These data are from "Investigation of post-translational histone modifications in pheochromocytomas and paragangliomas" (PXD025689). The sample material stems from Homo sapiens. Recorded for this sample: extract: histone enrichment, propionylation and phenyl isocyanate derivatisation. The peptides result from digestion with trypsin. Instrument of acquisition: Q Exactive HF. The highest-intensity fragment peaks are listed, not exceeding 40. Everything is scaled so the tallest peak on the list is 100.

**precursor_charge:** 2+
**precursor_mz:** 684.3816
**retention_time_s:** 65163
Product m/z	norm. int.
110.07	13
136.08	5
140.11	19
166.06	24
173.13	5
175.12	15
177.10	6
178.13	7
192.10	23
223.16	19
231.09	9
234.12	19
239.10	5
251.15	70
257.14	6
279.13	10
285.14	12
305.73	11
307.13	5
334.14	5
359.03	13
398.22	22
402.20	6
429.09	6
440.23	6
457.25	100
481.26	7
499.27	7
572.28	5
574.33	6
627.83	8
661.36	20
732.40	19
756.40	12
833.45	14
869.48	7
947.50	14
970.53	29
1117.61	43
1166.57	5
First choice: LHFTIK(+56.03)DPANR
Confidence in the match: good, 90%
Next best: nothing close
Modifications: propionylation on K6
Molecular formula: C62H98N18O17
Calculated monoisotopic mass: 1366.7357 Da
Precursor error: +9.4 ppm
Matched intensity: 60%
Bonds covered: 8 of 10
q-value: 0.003
Source protein: Lysosomal alpha-glucosidase (GAA, P10253)
Position in protein: 179-189
Peak identities: 457.25 [y4], 251.15 [b2], 1117.61 [y9], 970.53 [y8], 398.22 [b3], 223.16 [a2], 175.12 [y1], 110.07 [immonium H], 285.14 [int. HF], 756.40 [y6], 627.83 [y10^2+], 499.27 [b4], 481.26 [b4-H2O], 869.48 [y7], 257.14 [int. HF-CO], 440.23 [y4-NH3], 572.28 [y5]